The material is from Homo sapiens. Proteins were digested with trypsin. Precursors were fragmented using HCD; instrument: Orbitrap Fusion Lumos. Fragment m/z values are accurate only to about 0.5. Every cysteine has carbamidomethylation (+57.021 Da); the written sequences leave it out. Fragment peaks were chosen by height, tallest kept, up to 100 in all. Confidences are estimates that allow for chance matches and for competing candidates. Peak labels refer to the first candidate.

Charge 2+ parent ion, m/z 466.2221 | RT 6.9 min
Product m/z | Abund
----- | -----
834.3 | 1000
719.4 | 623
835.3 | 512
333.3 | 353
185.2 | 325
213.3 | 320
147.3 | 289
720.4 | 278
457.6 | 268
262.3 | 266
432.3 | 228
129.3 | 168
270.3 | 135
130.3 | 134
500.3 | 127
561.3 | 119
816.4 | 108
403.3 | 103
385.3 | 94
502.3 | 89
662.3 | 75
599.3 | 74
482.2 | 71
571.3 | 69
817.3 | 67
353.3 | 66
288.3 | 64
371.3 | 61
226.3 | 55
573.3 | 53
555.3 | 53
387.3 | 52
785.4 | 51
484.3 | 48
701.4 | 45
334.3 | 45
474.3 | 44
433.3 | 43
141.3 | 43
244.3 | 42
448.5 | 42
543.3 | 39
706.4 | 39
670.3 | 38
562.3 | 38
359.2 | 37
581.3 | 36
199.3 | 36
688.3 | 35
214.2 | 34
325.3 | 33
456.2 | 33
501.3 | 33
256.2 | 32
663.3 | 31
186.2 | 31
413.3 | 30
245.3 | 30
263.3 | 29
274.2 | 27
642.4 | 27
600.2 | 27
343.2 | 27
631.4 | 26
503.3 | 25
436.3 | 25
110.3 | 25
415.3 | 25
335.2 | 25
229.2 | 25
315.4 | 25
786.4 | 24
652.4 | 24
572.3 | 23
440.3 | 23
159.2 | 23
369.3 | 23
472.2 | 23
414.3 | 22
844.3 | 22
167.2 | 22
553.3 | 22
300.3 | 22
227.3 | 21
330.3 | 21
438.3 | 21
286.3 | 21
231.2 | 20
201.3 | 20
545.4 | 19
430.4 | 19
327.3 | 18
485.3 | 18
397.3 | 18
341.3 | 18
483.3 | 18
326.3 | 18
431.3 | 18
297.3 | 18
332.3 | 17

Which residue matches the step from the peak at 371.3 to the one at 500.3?
Measured gap 129.0 versus residue mass 129.0: a match to glutamate (E).

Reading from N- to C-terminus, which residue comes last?
Lysine [K].

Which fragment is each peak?
y1+ = 147.3, y2+ = 262.3, y3+ = 333.3, y4+ = 432.3, y5+ = 561.3, y6+ = 662.3, y7+ = 719.4, y8+ = 834.3, b2+ = 213.3, b3+ = 270.3, b4+ = 371.3, b5+ = 500.3, b6+ = 599.3, b7+ = 670.3, b8+ = 785.4, y1-H2O+ = 129.3, y5-H2O+ = 543.3, y8-H2O+ = 816.4, b4-H2O+ = 353.3, b5-H2O+ = 482.2, b7-H2O+ = 652.4, a2+ = 185.2, precursor-H2O++ = 457.6, y4+ 13C = 433.3, b5-H2O+ 13C = 483.3, b5+ 13C = 501.3, y5+ 13C = 562.3, b6+ 13C = 600.2, y6+ 13C = 663.3, y7+ 13C = 720.4, b8+ 13C = 786.4, y8+ 13C = 835.3

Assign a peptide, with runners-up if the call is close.
PDGTEVADK (confidence 0.99)

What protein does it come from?
Myosin-2 (MYH2, Q9UKX2), residues 378 to 386 (not unique: other genes encoding it, 5).